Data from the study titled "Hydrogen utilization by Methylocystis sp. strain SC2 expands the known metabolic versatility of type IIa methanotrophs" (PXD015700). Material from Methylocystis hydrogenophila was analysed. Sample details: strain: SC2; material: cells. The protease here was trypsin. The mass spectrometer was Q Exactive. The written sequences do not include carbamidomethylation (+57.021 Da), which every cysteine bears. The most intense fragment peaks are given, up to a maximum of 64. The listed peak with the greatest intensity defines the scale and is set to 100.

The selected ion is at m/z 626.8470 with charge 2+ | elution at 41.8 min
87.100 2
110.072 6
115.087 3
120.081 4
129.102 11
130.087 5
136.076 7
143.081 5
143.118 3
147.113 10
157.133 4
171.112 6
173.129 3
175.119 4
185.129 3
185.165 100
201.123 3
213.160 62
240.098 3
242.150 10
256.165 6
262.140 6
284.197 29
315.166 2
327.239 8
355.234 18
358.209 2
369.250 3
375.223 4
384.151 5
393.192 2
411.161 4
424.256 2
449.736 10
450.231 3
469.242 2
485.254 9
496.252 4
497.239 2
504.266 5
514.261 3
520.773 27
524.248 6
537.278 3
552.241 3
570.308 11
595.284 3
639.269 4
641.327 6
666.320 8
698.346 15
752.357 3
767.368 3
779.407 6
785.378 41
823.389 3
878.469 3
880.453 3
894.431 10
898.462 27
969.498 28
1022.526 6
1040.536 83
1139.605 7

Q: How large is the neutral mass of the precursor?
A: 1251.679 Da, the result of (m/z minus 1.00728) times 2.

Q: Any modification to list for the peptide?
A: The answer is no.

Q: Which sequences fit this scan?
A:
* IVAALSGHELDK [0.99]

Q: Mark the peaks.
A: 110.072: immonium H; 115.087: int AA-CO; 129.102: y1-H2O; 130.087: y1-NH3; 143.081: int AA; 143.118: int VA-CO; 147.113: y1; 157.133: int AL-CO; 171.112: int VA; 173.129: int LS-CO; 185.129: int AL; 185.165: a2; 201.123: int LS; 213.160: b2; 242.150: int VAA; 256.165: int AAL; 262.140: y2; 284.197: b3; 327.239: a4; 355.234: b4; 375.223: y3; 393.192: y7^2+; 411.161: int SGHE; 449.736: y8^2+; 485.254: y9^2+; 504.266: y4; 520.773: y10^2+; 570.308: y11^2+; 641.327: y5; 698.346: y6; 767.368: y7-H2O; 785.378: y7; 878.469: b9; 880.453: y8-H2O; 898.462: y8; 969.498: y9; 1022.526: y10-H2O; 1040.536: y10; 1139.605: y11

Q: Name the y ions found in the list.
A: y1, y2, y3, y4, y5, y6, y7, y8, y9, y10 and y11.